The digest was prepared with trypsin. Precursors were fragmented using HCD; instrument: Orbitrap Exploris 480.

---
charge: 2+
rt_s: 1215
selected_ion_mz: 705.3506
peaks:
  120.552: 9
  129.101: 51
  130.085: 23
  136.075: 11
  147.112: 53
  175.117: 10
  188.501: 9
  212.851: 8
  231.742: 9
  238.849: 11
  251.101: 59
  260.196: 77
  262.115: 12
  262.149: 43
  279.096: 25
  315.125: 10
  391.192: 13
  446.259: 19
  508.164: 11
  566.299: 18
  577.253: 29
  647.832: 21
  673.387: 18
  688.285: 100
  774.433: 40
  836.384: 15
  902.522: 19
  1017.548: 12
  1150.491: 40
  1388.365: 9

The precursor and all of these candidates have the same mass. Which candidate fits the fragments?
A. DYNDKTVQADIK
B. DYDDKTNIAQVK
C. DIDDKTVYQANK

Answer: A
Matched b and y fragment ions: 13 for A, 4 for B and 2 for C.

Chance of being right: 0.99
Fragment ions:
- 260.196: y(2)+
- 251.101: a(2)+
- 147.112: y(1)+
- 129.101: y(1)-H2O+
- 1150.491: b(10)+
- 774.433: y(7)+
- 279.096: b(2)+
- 130.085: y(1)-NH3+
- 647.832: y(11)++
- 446.259: y(4)+
- 902.522: y(8)+
- 673.387: y(6)+
- 566.299: y(10)++
- 836.384: b(7)+
- 1017.548: y(9)+
- 136.075: Imm-Y
- 508.164: b(4)+